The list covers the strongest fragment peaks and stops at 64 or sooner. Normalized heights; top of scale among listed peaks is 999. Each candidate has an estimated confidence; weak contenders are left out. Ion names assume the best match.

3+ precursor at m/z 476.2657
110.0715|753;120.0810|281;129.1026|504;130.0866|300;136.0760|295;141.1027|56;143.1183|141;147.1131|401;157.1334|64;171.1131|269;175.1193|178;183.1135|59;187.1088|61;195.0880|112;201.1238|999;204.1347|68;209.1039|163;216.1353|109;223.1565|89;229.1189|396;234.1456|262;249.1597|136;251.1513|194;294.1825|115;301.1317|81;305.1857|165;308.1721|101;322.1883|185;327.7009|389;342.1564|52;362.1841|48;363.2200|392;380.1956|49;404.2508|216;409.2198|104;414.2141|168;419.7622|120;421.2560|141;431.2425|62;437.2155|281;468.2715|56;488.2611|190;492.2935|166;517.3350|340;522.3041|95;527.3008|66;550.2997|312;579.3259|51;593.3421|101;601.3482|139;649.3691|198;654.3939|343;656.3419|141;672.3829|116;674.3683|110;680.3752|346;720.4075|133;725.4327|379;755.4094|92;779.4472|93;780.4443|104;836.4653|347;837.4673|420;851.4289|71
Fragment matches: 147.1131 is y1 +K | 294.1825 is y2 +F | 431.2425 is y3 +H | 488.2611 is y4 +G | 601.3482 is y5 +L | 672.3829 is y6 +A | 414.2141 is b3 +LYH | 527.3008 is b4 +L | 656.3419 is b5 +E | 755.4094 is b6 +V | 129.1026 is y1-H2O | 130.0866 is y1-NH3 | 249.1597 is a2 | 308.1721 is internal LGH | 342.1564 is internal GHF | 362.1841 is internal HLE-H2O | 380.1956 is internal HLE | 110.0715 is H immonium | 120.0810 is F immonium | 136.0760 is Y immonium
Best hit: LYHLEVALGHFK - 0.99
Monoisotopic mass: 1425.7769 Da
Precursor error: -1.1 ppm
Backbone bonds with an ion: 9 of 11
Residues whose order the peaks leave open: L1-H3

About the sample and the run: Enzymatic digestion was performed using trypsin. Acquired with HCD fragmentation.